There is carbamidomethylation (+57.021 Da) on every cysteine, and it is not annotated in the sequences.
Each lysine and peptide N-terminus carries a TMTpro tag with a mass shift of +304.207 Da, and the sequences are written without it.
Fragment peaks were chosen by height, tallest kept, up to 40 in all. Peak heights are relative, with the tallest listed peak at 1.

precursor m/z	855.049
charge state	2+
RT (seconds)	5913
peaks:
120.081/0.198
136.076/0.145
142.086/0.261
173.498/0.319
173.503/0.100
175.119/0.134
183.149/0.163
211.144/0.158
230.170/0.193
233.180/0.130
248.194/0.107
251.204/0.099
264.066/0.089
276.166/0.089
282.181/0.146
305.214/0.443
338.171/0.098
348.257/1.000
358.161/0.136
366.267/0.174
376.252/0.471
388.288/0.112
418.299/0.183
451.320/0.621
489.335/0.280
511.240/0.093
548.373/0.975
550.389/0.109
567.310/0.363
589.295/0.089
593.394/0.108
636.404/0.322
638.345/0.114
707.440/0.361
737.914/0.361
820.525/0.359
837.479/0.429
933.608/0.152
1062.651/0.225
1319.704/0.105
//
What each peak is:
- imm(F), 120.081
- intact tag, 305.214
- a_1, 348.257
- b_1, 376.252
- y_1, 451.320
- b_2, 489.335
- y_2, 548.373
- b_3, 636.404
- b_4, 707.440
- b_5, 820.525
- b_6, 933.608
- b_7, 1062.651
ID: ALFALLEVPK, firm, 99%
Modifications: only the fixed ones | Molecular formula: C70[13C]14H139N13[15N]4O19 | Monoisotopic mass: 1708.0784 Da | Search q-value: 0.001 | Order not shown by the fragments: none

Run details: The specimen is from Rattus norvegicus. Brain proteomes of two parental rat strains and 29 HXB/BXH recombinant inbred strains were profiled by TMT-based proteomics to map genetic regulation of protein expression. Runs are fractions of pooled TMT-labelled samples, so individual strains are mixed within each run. The sample: material: whole brain. Protein digestion was performed with trypsin. Instrument: Orbitrap Fusion, HCD.